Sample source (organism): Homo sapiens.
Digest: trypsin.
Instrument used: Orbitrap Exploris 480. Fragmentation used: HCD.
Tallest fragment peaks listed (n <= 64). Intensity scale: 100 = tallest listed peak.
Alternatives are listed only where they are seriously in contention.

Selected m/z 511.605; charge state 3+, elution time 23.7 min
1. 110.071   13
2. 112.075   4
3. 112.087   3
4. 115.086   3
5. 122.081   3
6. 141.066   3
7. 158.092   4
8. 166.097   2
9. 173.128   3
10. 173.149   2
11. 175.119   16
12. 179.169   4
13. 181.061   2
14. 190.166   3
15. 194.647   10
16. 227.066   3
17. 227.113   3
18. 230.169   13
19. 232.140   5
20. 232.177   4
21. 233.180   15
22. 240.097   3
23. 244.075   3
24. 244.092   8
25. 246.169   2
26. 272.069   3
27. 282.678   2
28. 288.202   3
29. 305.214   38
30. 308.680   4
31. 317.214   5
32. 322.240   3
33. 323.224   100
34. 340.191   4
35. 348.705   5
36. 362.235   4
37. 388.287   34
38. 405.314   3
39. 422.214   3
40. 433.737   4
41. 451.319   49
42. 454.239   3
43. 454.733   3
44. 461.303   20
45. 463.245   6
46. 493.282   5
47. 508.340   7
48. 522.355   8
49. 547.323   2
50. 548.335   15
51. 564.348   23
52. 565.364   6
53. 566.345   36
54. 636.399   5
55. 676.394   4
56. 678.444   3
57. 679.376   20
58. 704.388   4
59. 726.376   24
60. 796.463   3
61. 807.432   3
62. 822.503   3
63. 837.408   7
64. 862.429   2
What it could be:
#1 MK(+304.21)DQC(+57.02)DK(+304.21)	highly likely, 95%
Elemental formula: C51[13C]14H111N13[15N]4O20S2; Calculated monoisotopic mass: 1531.7984 Da; Share of listed intensity explained: 37%; Bonds covered: 5 of 6; Taxon: Homo sapiens; Neutral mass: 1531.793 Da; Order taken from the database: M1-K2
Peak labels:
ion	m/z
y1	451.319
y2	566.345
y3	726.376
b2	564.348
b2++	282.678
b3	679.376
b3++	340.191
b4	807.432
y2-H2O	548.335
y4-NH3	837.408
b2-NH3	547.323
int K(+304.21)DQ	676.394
whole tag	305.214